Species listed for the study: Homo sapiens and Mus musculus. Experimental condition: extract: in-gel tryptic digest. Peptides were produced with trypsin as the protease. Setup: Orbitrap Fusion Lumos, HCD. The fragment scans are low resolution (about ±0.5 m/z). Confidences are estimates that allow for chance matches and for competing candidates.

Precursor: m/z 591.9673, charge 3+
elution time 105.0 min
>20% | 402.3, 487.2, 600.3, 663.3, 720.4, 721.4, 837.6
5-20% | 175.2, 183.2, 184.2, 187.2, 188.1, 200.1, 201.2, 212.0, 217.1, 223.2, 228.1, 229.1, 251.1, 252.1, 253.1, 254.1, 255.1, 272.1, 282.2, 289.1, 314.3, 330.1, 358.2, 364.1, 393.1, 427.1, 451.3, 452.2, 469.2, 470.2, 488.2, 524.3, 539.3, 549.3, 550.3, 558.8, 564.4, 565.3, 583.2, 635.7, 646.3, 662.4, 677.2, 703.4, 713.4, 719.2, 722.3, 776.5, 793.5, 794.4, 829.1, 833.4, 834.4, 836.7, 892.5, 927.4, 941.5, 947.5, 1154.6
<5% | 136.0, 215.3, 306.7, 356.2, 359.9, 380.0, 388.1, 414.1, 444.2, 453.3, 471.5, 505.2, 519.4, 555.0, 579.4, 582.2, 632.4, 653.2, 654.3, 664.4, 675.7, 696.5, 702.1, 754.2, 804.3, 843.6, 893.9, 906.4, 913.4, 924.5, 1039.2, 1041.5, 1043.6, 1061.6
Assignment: (ac)-NNSELLNNLGNFINR (prob. 50%)
Measured neutral mass: 1772.880 Da
Annotated peaks: [(175.2, "y1"), (253.1, "b2-H2O"), (289.1, "y2"), (330.1, "a3"), (358.2, "b3"), (402.3, "y3"), (469.2, "b4-H2O"), (470.2, "b4-NH3"), (487.2, "b4"), (549.3, "y4"), (550.3, "y4 M+1"), (582.2, "b5-H2O"), (583.2, "b5-NH3"), (600.3, "b5"), (646.3, "y5-NH3"), (663.3, "y5"), (664.4, "y5 M+1"), (703.4, "y6-NH3"), (713.4, "b6"), (720.4, "y6"), (721.4, "y6 M+1"), (833.4, "y7"), (941.5, "b8"), (947.5, "y8"), (1061.6, "y9")]